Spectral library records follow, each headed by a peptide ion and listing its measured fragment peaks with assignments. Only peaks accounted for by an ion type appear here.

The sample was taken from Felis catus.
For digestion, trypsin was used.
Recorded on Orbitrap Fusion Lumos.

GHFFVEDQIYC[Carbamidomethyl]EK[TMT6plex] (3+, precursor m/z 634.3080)
101.07(12%) "Imm-Q", 102.05(8%) "Imm-E", 110.07(20%) "Imm-H", 120.08(15%) "Imm-F", 136.08(62%) "Imm-Y",
195.09(21%) "b(2)", 230.17(53%) "intact tag", 244.09(12%) "int. DQ", 342.16(27%) "b(3)", 376.28(63%) "y(1)",
487.31(9%) "y(2)-H2O", 489.23(25%) "b(4)", 505.32(52%) "y(2)", 588.30(21%) "b(5)", 665.35(100%) "y(3)",
717.34(16%) "b(6)", 828.42(62%) "y(4)", 941.50(12%) "y(5)", 960.42(39%) "b(8)", 1073.51(18%) "b(9)"
Conf.: 99%

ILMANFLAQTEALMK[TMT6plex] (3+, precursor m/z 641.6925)
101.07(6%) "Imm-Q", 104.05(5%) "Imm-M", 120.08(23%) "Imm-F", 186.09(6%) "int. AN", 199.18(24%) "a(2)",
227.17(15%) "b(2)", 230.17(46%) "intact tag", 317.13(12%) "int. MAN", 333.16(11%) "int. ANF", 376.28(82%) "y(1)",
507.32(100%) "y(2)", 543.29(11%) "b(5)", 620.40(48%) "y(3)", 690.36(10%) "b(6)", 691.44(36%) "y(4)",
774.43(9%) "y(12)-H2O++", 820.48(18%) "y(5)", 921.52(9%) "y(6)"
Conf.: 99%

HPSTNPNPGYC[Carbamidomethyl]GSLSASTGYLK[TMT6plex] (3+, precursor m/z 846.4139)
110.07(15%) "Imm-H", 136.08(47%) "Imm-Y", 230.17(65%) "intact tag", 235.12(44%) "b(2)", 376.28(100%) "y(1)",
489.36(82%) "y(2)", 652.42(50%) "y(3)", 709.45(92%) "y(4)", 730.33(31%) "b(7)-H2O", 748.34(83%) "b(7)",
810.49(50%) "y(5)", 897.53(72%) "y(6)", 902.42(35%) "b(9)", 1055.60(47%) "y(8)", 1065.48(63%) "b(10)"
Conf.: 99%

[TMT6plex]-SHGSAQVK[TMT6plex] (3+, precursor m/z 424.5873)
101.07(12%) "Imm-Q", 110.07(4%) "Imm-H", 159.08(4%) "int. SA", 198.09(3%) "int. GSA-H2O", 200.10(4%) "int. AQ",
216.10(2%) "int. GSA", 227.63(67%) "b(2)++", 230.17(23%) "intact tag", 256.14(47%) "b(3)++", 289.21(3%) "a(1)",
290.66(67%) "b(4)-H2O++", 299.66(81%) "b(4)++", 317.20(15%) "b(1)", 326.17(21%) "b(5)-H2O++", 335.18(22%) "b(5)++",
359.25(3%) "y(1)-NH3", 376.28(100%) "y(1)", 390.20(4%) "b(6)-H2O++", 399.21(11%) "b(6)++", 418.91(3%) "p-NH3+++",
426.27(10%) "a(2)", 436.25(4%) "b(2)-H2O", 454.26(21%) "b(2)", 475.34(90%) "y(2)", 511.28(17%) "b(3)",
570.32(11%) "a(4)", 580.30(9%) "b(4)-H2O", 585.39(5%) "y(3)-H2O", 586.38(46%) "y(3)-NH3", 598.31(24%) "b(4)",
603.40(26%) "y(3)", 641.36(15%) "a(5)", 651.34(7%) "b(5)-H2O", 657.41(8%) "y(4)-NH3", 669.35(27%) "b(5)",
674.44(13%) "y(4)", 744.45(2%) "y(5)-NH3", 761.47(3%) "y(5)", 769.41(3%) "a(6)", 797.41(6%) "b(6)"
Conf.: 99%